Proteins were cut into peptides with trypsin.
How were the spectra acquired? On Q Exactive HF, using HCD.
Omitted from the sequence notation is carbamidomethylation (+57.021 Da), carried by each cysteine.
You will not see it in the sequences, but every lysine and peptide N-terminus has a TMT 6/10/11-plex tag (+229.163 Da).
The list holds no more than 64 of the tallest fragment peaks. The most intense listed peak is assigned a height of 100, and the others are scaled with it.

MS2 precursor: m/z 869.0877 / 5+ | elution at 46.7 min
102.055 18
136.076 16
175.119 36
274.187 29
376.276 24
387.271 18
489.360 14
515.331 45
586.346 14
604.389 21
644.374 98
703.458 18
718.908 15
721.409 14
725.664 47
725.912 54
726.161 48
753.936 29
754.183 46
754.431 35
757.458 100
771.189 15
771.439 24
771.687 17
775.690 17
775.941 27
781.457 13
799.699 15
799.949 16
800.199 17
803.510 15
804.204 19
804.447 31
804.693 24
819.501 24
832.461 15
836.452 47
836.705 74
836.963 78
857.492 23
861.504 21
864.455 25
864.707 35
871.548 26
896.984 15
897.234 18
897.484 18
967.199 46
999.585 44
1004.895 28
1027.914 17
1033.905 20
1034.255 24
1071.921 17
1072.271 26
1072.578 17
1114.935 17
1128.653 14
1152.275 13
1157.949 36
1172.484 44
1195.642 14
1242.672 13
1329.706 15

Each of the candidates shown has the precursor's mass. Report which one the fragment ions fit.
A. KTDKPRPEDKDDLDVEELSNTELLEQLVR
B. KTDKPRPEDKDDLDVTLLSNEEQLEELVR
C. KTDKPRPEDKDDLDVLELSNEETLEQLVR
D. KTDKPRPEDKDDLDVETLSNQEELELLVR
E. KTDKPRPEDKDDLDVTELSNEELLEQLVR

Final answer: E, KTDKPRPEDKDDLDVTELSNEELLEQLVR.

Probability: 99%
Peak labels:
- 757.458: y6
- 644.374: y5
- 967.199: b17³⁺
- 515.331: y4
- 999.585: y8
- 1157.949: b22³⁺
- 175.119: y1
- 274.187: y2
- 1004.895: b18³⁺
- 857.492: b14³⁺
- 1033.905: b19³⁺
- 387.271: y3
- 102.055: immonium E
- 1114.935: b21³⁺
- 1071.921: b20³⁺
- 1329.706: y11
- 803.510: b3
- 1195.642: b23³⁺
- 781.457: b12³⁺
- 1242.672: y10